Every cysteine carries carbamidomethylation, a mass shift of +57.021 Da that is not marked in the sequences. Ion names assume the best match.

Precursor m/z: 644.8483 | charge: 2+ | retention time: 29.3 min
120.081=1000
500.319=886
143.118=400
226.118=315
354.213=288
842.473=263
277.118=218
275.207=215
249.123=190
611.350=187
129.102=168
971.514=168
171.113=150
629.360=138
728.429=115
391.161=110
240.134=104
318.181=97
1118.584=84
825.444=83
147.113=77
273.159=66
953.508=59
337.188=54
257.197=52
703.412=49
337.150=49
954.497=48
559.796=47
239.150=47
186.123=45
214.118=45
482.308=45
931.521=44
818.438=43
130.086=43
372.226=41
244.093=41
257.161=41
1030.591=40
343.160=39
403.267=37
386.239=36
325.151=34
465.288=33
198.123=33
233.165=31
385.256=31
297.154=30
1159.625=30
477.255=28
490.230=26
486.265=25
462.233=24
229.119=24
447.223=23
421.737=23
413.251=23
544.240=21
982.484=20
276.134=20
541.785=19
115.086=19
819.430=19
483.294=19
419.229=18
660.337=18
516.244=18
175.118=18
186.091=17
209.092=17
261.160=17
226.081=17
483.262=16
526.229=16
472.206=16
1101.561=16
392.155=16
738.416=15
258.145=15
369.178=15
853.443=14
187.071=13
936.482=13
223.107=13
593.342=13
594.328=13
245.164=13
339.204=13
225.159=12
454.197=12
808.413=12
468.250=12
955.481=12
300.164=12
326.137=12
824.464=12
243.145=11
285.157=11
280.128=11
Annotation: {"120.081": "immonium F", "129.102": "y1-H2O", "130.086": "y1-NH3", "143.118": "a2", "147.113": "y1", "171.113": "b2", "186.123": "internal NV-CO", "198.123": "internal PQ-CO", "214.118": "internal NV", "226.081": "internal EN-H2O", "226.118": "internal PQ", "229.119": "internal VE", "233.165": "internal LF-CO", "244.093": "internal EN", "249.123": "internal FE-CO", "257.161": "internal QK", "257.197": "y2-H2O", "261.160": "internal LF", "275.207": "y2", "277.118": "internal FE", "318.181": "b3", "325.151": "internal ENV-H2O", "343.160": "internal ENV", "354.213": "internal PQK", "385.256": "y3-H2O", "386.239": "y3-NH3", "391.161": "internal FEN", "403.267": "y3", "419.229": "a4", "421.737": "y7^2+", "447.223": "b4", "472.206": "internal ENVE", "477.255": "y8-H2O^2+", "482.308": "y4-H2O", "483.294": "y4-NH3", "486.265": "y8^2+", "490.230": "internal FENV", "500.319": "y4", "544.240": "b5-NH3", "559.796": "y9^2+", "611.350": "y5-H2O", "629.360": "y5", "660.337": "b6", "728.429": "y6", "824.464": "y7-H2O", "825.444": "y7-NH3", "842.473": "y7", "953.508": "y8-H2O", "954.497": "y8-NH3", "971.514": "y8", "1101.561": "y9-NH3", "1118.584": "y9"}
Match: GLFENVEPQKK - near certain
Modifications: none | Monoisotopic mass: 1287.6823 Da | Cleavages seen: 9 of 10 | Order not shown by the fragments: G1-L2

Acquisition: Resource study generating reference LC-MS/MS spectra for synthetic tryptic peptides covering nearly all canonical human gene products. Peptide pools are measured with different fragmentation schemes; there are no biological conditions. Sample details: run type: standard. The peptide ions were fragmented by HCD. No biological sample was used; the peptides were synthesised.